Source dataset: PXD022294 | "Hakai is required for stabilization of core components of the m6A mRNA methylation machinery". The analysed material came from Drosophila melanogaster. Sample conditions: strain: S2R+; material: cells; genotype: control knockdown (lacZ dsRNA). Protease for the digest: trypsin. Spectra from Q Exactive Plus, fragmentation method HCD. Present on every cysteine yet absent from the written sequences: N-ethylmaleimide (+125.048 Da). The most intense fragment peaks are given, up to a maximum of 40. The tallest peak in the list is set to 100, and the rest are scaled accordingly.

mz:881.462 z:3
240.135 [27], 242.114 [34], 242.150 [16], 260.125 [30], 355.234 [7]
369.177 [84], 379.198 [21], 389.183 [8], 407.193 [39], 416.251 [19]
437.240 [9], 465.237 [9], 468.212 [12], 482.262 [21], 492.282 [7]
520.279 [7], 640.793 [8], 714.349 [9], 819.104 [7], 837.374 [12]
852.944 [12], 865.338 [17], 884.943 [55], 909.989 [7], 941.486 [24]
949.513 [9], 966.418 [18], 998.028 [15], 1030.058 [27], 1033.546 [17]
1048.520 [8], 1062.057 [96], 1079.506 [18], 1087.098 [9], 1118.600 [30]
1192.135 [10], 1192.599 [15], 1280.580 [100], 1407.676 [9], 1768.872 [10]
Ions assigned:
1062.06,y19++
884.94,y15++
407.19,b4
242.11,b3-H2O
1118.60,y20++
260.13,b3
1030.06,y19-CH4SO++
941.49,y16++
379.20,a4
1033.55,y18++
242.15,internal-LQ
998.03,y17++
852.94,y15-CH4SO++
468.21,y4
1768.87,y15
1192.14,y21++
714.35,y6
389.18,b4-H2O
355.23,internal-IGAL
520.28,b5
492.28,a5
Putative peptide: STAFIGALLPDDKKETLQFVSM(+15.99)SK, probability 0.90
PTMs: oxidation on M22 | Formula: C118H192N28O38S | Calculated monoisotopic mass: 2641.3673 Da | Matched intensity: 54% | Cleavages seen: 9 of 23 | Observed mass: 2641.364 Da | Order not shown by the fragments: S1-A3, P10-Q18, F19-V20, S21-K24
Apparently also in the isolation window: VEGASQLLEEASDM(+15.99)LR, charge 2, m/z 882.43; its peaks: y7 837.37, y8 966.42, y9 1079.51, y12 1407.68